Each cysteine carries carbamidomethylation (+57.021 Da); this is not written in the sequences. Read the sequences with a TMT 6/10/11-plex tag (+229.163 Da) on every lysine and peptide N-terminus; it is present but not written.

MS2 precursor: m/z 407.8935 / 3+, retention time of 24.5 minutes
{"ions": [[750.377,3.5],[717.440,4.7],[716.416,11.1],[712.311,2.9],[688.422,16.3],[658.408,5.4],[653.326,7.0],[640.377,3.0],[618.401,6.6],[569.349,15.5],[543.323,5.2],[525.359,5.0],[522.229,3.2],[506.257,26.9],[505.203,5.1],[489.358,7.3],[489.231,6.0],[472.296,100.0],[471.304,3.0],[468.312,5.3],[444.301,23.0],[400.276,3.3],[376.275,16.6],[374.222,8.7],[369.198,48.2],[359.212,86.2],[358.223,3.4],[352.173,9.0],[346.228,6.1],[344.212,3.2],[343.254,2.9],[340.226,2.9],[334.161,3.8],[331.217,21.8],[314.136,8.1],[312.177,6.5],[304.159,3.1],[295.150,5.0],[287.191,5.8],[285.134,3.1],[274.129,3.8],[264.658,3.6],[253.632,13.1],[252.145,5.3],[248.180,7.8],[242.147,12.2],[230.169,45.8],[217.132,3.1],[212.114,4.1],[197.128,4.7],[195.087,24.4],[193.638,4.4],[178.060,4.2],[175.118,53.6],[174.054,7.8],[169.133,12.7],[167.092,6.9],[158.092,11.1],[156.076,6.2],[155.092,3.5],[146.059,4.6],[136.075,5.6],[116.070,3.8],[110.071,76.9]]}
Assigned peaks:
- 175.118: y1
- 312.177: y2
- 369.198: y3
- 506.257: y4
- 253.632: y4(2+)
- 653.326: y5
- 750.377: y6
- 359.212: b1
- 472.296: b2
- 569.349: b3
- 716.416: b4
- 158.092: y1-17
- 295.150: y2-17
- 352.173: y3-17
- 489.231: y4-17
- 331.217: a1
- 444.301: a2
- 688.422: a4
- 167.092: HG-28 internal
- 195.087: HG internal
- 285.134: FH internal
- 110.071: H immonium
- 230.169: whole tag
Match: ELPFHGHR (near certain)
Modified residues: only the fixed ones; Molecular formula: C53[13C]4H85N16[15N]O13; Calculated monoisotopic mass: 1220.6617 Da; Cleavages seen: 7 of 7; Protein match: Haloacid dehalogenase-like hydrolase domain-containing 5 (Hdhd5, Q91WM2); Protein's organism: Mus musculus; Precursor neutral mass: 1220.659 Da; Residues the ladder does not order: none

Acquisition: Species in the dataset: Homo sapiens and Mus musculus. The sample: method: TMT isobaric labelling, high pH reversed-phase fractionation, nanoLC-MS/MS DDA; fraction: fraction 11. Proteolysis: trypsin. How were the ions fragmented? By HCD.